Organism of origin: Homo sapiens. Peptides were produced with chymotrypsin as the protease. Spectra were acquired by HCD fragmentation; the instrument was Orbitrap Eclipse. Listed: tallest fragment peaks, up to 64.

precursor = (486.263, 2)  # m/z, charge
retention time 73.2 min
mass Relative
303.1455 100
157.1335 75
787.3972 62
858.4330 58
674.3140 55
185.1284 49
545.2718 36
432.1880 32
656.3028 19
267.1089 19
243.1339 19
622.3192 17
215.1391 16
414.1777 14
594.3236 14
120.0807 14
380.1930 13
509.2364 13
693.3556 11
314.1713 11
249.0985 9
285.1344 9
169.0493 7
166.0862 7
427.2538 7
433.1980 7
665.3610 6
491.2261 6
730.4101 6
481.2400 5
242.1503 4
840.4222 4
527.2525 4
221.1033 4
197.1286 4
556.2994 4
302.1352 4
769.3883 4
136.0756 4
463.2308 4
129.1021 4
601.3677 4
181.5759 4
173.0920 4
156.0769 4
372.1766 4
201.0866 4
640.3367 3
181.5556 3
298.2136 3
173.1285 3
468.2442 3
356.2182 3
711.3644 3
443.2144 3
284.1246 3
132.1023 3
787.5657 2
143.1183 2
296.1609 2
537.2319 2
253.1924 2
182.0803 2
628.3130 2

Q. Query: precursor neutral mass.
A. 970.511 Da. Working: subtract the proton mass 1.00728 from the m/z, then multiply by 2.

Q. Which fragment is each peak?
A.
m/z 166.09: y1
m/z 303.15: y2
m/z 432.19: y3
m/z 545.27: y4
m/z 674.31: y5
m/z 787.40: y6
m/z 858.43: y7
m/z 185.13: b2
m/z 298.21: b3
m/z 427.25: b4
m/z 285.13: y2-H2O
m/z 414.18: y3-H2O
m/z 656.30: y5-H2O
m/z 769.39: y6-H2O
m/z 840.42: y7-H2O
m/z 157.13: a2
m/z 215.14: internal IE-CO
m/z 243.13: internal IE
m/z 249.10: internal EH-H2O
m/z 267.11: internal EH
m/z 296.16: internal AIE-H2O
m/z 314.17: internal AIE
m/z 356.22: internal IEI
m/z 372.18: internal EIE
m/z 380.19: internal IEH
m/z 509.24: internal EIEH
m/z 120.08: imm. F

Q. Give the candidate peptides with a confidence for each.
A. IAIEIEHF
Confidence in the match: firm